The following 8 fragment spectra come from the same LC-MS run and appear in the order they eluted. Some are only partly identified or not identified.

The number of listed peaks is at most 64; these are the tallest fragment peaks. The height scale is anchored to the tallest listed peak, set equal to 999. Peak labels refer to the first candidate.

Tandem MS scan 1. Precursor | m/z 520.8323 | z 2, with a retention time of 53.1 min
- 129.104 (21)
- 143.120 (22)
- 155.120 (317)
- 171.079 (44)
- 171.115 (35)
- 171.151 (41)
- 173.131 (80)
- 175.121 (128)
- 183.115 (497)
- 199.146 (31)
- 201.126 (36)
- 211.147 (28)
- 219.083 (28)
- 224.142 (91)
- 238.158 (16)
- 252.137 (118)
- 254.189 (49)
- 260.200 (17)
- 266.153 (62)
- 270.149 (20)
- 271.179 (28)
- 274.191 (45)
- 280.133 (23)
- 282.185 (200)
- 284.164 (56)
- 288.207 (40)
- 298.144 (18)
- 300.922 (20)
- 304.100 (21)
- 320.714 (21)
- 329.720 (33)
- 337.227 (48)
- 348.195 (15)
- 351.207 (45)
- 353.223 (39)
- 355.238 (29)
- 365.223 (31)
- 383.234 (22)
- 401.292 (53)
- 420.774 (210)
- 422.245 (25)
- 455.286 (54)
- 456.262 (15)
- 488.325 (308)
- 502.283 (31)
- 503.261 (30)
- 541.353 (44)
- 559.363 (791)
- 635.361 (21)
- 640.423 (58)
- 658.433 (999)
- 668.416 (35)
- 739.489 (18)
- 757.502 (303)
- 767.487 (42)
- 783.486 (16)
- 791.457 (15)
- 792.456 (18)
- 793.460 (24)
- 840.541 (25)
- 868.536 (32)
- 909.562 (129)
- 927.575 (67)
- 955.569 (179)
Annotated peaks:
- 175.121: y1
- 288.207: y2
- 401.292: y3
- 488.325: y4
- 559.363: y5
- 658.433: y6
- 329.720: y6++
- 757.502: y7
- 840.541: y8
- 420.774: y8++
- 927.575: y9
- 201.126: b2
- 284.164: b3
- 383.234: b4
- 271.179: y2-NH3
- 541.353: y5-H2O
- 640.423: y6-H2O
- 320.714: y6-H2O++
- 739.489: y7-H2O
- 909.562: y9-H2O
- 455.286: y9-H2O++
- 183.115: b2-H2O
- 266.153: b3-H2O
- 365.223: b4-H2O
- 173.131: a2
- 355.238: a4
- 143.120: internal-VA-CO
- 171.079: internal-ST[Dehydrated]
- 171.115: internal-VA
- 171.151: internal-VV-CO
- 199.146: internal-VV
- 252.137: internal-ST[Dehydrated]V-H2O
- 270.149: internal-ST[Dehydrated]V
- 282.185: internal-T[Dehydrated]VV
- 353.223: internal-T[Dehydrated]VVA
Candidate: LST[Dehydrated]VVASILR - probable, 85%

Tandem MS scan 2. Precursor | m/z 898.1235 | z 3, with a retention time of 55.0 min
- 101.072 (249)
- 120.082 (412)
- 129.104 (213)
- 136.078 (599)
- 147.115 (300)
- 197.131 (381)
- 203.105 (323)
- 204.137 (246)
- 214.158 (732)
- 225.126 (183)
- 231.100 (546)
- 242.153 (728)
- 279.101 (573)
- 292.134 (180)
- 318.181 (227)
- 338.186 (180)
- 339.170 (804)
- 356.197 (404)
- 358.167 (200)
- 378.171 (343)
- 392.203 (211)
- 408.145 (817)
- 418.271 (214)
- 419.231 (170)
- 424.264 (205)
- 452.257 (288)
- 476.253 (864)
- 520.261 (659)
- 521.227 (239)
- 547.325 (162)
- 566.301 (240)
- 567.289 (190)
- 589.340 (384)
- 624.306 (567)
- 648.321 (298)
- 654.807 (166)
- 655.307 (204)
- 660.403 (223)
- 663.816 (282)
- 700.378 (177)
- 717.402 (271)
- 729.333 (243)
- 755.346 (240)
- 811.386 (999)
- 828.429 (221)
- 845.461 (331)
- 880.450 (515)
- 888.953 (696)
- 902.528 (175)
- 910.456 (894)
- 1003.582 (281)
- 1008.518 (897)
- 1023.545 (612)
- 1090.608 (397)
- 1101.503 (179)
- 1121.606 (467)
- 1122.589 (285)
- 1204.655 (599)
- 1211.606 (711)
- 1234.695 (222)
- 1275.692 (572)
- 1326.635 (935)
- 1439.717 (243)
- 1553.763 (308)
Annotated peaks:
- 147.115: y1
- 204.137: y2
- 318.181: y3
- 419.231: y4
- 476.253: y5
- 589.340: y6
- 717.402: y7
- 845.461: y8
- 1008.518: y9
- 1121.606: y10
- 1234.695: y11
- 1326.635: b13
- 663.816: b13++
- 729.333: b14++
- 129.104: y1-H2O
- 700.378: y7-NH3
- 828.429: y8-NH3
- 225.126: b2-H2O
- 520.261: b5-H2O
- 654.807: b13-H2O++
- 655.307: b13-NH3++
- 338.186: internal-IHS
- 101.072: imm Q
- 120.082: imm F
- 136.078: imm Y
Candidate: EIHSAGPSTQNFGMLLYQQIGTNGK at M+1 - secure, 99%

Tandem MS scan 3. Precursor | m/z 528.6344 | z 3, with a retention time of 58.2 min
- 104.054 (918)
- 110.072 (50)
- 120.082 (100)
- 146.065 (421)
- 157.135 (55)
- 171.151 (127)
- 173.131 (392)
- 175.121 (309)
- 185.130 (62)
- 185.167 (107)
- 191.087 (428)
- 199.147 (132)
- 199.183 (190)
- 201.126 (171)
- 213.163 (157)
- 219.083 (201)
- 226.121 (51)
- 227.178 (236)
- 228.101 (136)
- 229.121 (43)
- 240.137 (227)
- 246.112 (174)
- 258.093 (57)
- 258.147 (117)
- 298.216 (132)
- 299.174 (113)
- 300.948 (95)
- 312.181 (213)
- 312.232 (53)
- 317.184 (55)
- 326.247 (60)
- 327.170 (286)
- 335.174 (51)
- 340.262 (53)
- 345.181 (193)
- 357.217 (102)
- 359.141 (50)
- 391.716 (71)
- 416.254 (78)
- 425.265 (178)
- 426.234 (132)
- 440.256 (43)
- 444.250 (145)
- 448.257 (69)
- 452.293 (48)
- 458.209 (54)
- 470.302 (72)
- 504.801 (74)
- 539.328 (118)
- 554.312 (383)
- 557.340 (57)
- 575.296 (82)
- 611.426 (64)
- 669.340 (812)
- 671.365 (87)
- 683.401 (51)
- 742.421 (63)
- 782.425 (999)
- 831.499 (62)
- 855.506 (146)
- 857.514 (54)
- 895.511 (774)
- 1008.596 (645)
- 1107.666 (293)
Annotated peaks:
- 175.121: y1
- 312.181: y2
- 425.265: y3
- 554.312: y4
- 669.340: y5
- 335.174: y5++
- 782.425: y6
- 391.716: y6++
- 895.511: y7
- 448.257: y7++
- 1008.596: y8
- 504.801: y8++
- 1107.666: y9
- 219.083: b2
- 575.296: b6
- 258.093: b3-H2O
- 359.141: b4-H2O
- 458.209: b5-H2O
- 191.087: a2
- 171.151: internal-VV-CO
- 173.131: internal-TV-CO
- 185.167: internal-VL-CO
- 199.147: internal-VV
- 199.183: internal-LL-CO
- 201.126: internal-TV
- 213.163: internal-VL
- 227.178: internal-LL
- 228.101: internal-SGT-H2O
- 229.121: internal-LD
- 240.137: internal-GTV-H2O
- 246.112: internal-SGT
- 258.147: internal-GTV
- 312.232: internal-VVL
- 326.247: internal-VLL
- 340.262: internal-LLL
- 345.181: internal-SGTV
- 357.217: internal-GTVV
- 104.054: imm M
- 110.072: imm H
Candidate: MSGTVVLLLDEIHR at M+1 - secure, 99%

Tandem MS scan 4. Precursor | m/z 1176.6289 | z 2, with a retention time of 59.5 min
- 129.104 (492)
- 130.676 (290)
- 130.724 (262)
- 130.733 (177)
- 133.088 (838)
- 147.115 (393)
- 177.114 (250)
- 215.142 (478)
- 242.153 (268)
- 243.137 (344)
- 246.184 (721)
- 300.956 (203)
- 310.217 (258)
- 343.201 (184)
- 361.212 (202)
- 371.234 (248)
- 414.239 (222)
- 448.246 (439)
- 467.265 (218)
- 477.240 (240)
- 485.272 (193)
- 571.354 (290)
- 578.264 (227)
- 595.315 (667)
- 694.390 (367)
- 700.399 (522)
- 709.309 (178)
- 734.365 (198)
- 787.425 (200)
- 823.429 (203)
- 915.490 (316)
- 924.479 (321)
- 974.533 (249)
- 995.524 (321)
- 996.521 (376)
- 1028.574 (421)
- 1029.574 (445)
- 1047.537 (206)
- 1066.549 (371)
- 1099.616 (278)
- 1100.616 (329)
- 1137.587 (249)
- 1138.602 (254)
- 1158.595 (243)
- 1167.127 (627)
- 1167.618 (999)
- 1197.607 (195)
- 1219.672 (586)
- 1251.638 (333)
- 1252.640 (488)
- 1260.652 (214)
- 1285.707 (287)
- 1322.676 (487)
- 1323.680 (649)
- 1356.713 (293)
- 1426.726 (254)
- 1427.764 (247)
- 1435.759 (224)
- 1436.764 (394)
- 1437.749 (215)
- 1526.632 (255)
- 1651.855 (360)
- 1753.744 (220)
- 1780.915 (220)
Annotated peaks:
- 147.115: y1
- 246.184: y2
- 361.212: y3
- 448.246: y4
- 595.315: y5
- 694.390: y6
- 823.429: y7
- 924.479: y8
- 995.524: y9
- 1066.549: y10
- 1137.587: y11
- 1251.638: y12
- 1322.676: y13
- 1435.759: y14
- 371.234: b3
- 571.354: b5
- 700.399: b6
- 787.425: b7
- 915.490: b8
- 1028.574: b9
- 1099.616: b10
- 129.104: y1-H2O
- 343.201: y3-H2O
- 477.240: internal-TEVF
- 996.521: y9 isotope
- 1029.574: b9 isotope
- 1100.616: b10 isotope
- 1252.640: y12 isotope
- 1323.680: y13 isotope
- 1436.764: y14 isotope
Candidate: KLESLESQLANAAATEVFSDVK at M+2 - favoured, 70%; or KLESLESQLAN[Deamidated]AAATEVFSDVK at M+1 - outside chance, 30%
The extra dalton could be deamidation or an isotope peak.

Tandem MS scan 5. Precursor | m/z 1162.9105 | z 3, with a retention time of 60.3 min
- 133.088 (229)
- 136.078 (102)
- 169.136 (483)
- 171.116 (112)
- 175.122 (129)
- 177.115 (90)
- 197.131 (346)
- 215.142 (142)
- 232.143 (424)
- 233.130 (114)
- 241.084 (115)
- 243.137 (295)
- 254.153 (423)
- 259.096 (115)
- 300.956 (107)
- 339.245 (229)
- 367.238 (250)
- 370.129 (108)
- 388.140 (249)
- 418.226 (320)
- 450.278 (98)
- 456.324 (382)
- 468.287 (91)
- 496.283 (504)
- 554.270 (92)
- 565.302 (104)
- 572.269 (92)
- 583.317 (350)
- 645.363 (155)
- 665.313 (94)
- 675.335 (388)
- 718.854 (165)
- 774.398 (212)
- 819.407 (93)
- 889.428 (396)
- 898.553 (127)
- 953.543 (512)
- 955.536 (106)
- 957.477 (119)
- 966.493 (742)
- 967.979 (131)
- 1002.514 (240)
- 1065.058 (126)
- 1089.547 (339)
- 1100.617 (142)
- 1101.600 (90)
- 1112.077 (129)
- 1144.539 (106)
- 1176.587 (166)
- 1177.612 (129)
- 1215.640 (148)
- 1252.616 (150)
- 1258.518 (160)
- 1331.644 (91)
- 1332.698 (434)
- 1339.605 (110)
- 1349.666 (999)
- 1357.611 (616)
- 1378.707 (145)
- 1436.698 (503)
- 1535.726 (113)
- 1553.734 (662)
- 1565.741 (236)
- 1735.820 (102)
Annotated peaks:
- 175.122: y1
- 232.143: y2
- 418.226: y3
- 774.398: y6
- 889.428: y7
- 1002.514: y8
- 1089.547: y9
- 1252.616: y10
- 1349.666: y11
- 675.335: y11++
- 1436.698: y12
- 718.854: y12++
- 1565.741: y13
- 966.493: y17++
- 259.096: b2
- 388.140: b3
- 572.269: b5
- 1357.611: b12
- 1553.734: b14
- 1331.644: y11-H2O
- 957.477: y17-H2O++
- 241.084: b2-H2O
- 370.129: b3-H2O
- 1339.605: b12-H2O
- 1535.726: b14-H2O
- 169.136: internal-VP-CO
- 171.116: internal-GL
- 197.131: internal-VP
- 215.142: internal-EI-CO
- 243.137: internal-EI
- 254.153: internal-PVG
- 367.238: internal-PVGL
- 450.278: internal-PVPVG
- 496.283: internal-PVGLE
- 583.317: internal-PVGLES
- 136.078: imm Y
Candidate: EEEIAYAAEHDVPVPVGLESPYSIDENLWGR at M+2 - secure, 99%

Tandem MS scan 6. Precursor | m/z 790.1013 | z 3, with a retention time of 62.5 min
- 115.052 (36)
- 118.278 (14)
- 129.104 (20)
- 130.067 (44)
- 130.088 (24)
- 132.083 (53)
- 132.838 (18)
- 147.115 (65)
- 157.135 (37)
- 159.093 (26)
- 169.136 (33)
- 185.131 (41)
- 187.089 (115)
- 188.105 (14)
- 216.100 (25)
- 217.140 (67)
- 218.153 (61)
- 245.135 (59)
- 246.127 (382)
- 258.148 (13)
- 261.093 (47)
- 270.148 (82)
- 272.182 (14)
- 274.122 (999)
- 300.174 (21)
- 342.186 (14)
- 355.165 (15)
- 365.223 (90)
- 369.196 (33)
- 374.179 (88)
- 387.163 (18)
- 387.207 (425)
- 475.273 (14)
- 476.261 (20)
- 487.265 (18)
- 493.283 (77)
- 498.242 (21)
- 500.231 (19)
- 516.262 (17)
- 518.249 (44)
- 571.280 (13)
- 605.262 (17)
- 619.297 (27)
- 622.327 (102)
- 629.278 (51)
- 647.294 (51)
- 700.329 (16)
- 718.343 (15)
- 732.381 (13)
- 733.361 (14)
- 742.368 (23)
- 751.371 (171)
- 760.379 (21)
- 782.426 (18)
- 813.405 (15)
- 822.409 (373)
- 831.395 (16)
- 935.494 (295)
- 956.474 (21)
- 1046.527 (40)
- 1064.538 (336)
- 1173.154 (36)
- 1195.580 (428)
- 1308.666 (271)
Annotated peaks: none made
Candidate: none found

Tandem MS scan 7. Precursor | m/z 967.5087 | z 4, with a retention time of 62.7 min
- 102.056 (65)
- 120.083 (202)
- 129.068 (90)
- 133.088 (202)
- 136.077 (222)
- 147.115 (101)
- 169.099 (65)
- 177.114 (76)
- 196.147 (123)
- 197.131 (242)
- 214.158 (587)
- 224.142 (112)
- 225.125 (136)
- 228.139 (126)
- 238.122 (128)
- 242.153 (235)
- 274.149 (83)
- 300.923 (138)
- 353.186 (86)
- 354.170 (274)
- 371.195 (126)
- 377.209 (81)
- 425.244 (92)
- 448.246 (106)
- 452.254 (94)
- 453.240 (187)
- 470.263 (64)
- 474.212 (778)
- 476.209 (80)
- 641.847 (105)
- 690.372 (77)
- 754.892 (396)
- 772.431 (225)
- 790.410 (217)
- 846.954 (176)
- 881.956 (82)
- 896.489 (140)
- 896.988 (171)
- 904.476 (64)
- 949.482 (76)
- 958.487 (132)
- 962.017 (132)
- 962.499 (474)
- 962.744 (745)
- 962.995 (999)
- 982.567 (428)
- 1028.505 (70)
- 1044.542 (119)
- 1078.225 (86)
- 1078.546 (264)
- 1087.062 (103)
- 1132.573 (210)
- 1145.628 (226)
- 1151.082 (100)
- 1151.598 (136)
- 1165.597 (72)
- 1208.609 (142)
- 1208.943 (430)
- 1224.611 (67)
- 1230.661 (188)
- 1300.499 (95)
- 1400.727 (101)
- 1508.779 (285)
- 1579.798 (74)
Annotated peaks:
- 147.115: y1
- 377.209: y3
- 448.246: y4
- 690.372: y6
- 904.476: y8
- 1145.628: y10
- 641.847: y11++
- 1508.779: y13
- 754.892: y13++
- 1579.798: y14
- 790.410: y14++
- 846.954: y15++
- 896.489: y16++
- 962.017: y17++
- 1087.062: y19++
- 1151.082: y21++
- 1224.611: y22++
- 1044.542: y28+++
- 1078.225: y29+++
- 1132.573: y30+++
- 1165.597: y31+++
- 1208.609: y32+++
- 242.153: b2
- 371.195: b3
- 470.263: b4
- 1078.546: y19-NH3++
- 224.142: b2-H2O
- 225.125: b2-NH3
- 353.186: b3-H2O
- 354.170: b3-NH3
- 452.254: b4-H2O
- 453.240: b4-NH3
- 1400.727: b12-NH3
- 881.956: b16-NH3++
- 962.995: b17-H2O++
- 1028.505: b18-H2O++
- 214.158: a2
- 962.499: precursor-H2O++++
- 962.744: precursor-NH3++++
- 129.068: internal-GA
- 169.099: internal-AP
- 102.056: imm E
- 120.083: imm F
- 136.077: imm Y
- 896.988: y16++ isotope
- 1208.943: y32+++ isotope
Candidate: QIEVYTTRPDTLFGASYMVLAPEHQLVDEIATEK at M+2 - secure, 99%

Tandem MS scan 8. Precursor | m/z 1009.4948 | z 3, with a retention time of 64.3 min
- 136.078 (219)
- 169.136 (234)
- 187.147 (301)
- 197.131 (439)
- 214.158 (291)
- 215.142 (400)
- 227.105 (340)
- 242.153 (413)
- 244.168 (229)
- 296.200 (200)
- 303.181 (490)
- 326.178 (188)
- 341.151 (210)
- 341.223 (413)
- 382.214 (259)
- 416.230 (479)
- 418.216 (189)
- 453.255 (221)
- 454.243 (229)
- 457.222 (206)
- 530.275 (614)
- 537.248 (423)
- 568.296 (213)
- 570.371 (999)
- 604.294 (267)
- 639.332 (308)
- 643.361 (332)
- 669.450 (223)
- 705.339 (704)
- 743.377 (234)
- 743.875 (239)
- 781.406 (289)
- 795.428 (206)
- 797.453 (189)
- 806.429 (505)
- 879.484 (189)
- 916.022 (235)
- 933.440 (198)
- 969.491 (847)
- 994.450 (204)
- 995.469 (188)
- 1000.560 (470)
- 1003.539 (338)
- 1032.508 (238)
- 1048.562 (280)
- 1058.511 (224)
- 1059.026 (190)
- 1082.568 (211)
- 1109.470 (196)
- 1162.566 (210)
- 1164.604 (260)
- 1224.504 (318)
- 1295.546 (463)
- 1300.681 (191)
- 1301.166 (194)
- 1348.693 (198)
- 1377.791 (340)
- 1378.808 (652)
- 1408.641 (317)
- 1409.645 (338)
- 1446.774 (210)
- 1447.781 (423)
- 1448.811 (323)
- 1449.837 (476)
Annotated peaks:
- 303.181: y2
- 604.294: y4
- 994.450: y7
- 1109.470: y8
- 1224.504: y9
- 1295.546: y10
- 1408.641: y11
- 1301.166: y22++
- 537.248: b5
- 705.339: b7
- 933.440: b9
- 1032.508: b10
- 743.377: b14-H2O++
- 743.875: b14-H2O++ isotope
- 1409.645: y11 isotope
Candidate: HGDNLPAPMVEQLTILADDNFEWDQR at M+2 - probable, 90%

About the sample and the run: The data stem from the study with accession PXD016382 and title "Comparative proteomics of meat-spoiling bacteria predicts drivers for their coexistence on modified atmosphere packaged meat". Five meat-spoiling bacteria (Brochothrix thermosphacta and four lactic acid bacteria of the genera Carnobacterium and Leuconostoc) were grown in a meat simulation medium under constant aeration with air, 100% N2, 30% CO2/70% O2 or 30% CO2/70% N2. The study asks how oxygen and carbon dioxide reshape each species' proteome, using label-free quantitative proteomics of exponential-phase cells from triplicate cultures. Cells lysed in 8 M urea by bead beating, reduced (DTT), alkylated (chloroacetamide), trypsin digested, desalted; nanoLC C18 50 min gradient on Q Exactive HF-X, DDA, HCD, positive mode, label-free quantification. Recorded for this sample: material: bacterial cells; medium: meat simulation medium; time: exponential growth phase. The sample was digested using trypsin. Spectra from Q Exactive HF-X, fragmentation method HCD.